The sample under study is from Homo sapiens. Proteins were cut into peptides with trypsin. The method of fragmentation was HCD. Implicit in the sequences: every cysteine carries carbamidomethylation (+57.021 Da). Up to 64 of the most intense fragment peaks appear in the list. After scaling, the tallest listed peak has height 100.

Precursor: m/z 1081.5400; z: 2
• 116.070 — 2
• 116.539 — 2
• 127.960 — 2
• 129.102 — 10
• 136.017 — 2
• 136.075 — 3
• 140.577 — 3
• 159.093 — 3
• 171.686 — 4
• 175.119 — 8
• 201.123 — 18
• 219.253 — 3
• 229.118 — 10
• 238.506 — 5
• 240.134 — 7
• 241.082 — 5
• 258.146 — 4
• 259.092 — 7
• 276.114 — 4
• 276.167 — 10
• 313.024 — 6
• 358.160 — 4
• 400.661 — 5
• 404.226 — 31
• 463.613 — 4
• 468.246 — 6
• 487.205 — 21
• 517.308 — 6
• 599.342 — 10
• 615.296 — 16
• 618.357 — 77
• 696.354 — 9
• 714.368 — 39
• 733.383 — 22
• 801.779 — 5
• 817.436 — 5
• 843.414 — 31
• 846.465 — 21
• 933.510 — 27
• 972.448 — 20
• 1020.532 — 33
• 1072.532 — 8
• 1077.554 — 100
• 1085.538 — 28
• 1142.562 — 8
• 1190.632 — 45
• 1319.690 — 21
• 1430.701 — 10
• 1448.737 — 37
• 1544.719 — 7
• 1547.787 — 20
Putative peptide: DLEEKVEQ(+0.98)LGSSLDTLQTR
Posterior probability: 90%
Molecular formula: C90H152N24O37
Theoretical neutral mass: 2161.0750 Da
Error: -4.4 ppm
Matched intensity: 89%
Protein match: Cyclic nucleotide-gated channel alpha-3 (CNGA3, Q16281)
Location: 625-643
Taxon: Homo sapiens
Precursor neutral mass: 2161.065 Da
Order not fixed by the main ion series: D1-L2
Identified fragments:
- y1, 175.119
- y2, 276.167
- y3, 404.226
- y4, 517.308
- y5, 618.357
- y6, 733.383
- y7, 846.465
- y8, 933.510
- y9, 1020.532
- y10, 1077.554
- y11, 1190.632
- y12, 1319.690
- y13, 1448.737
- y14, 1547.787
- b2, 229.118
- b3, 358.160
- b4, 487.205
- b5, 615.296
- b6, 714.368
- b7, 843.414
- b8, 972.448
- b9, 1085.538
- b10, 1142.562
- b14, 1544.719
- y13-18, 1430.701
- b6-18, 696.354
- a2, 201.123
- prec-18^2, 1072.532
- int EK-18, 240.134
- int EE-18, 241.082
- int EK, 258.146
- int EE, 259.092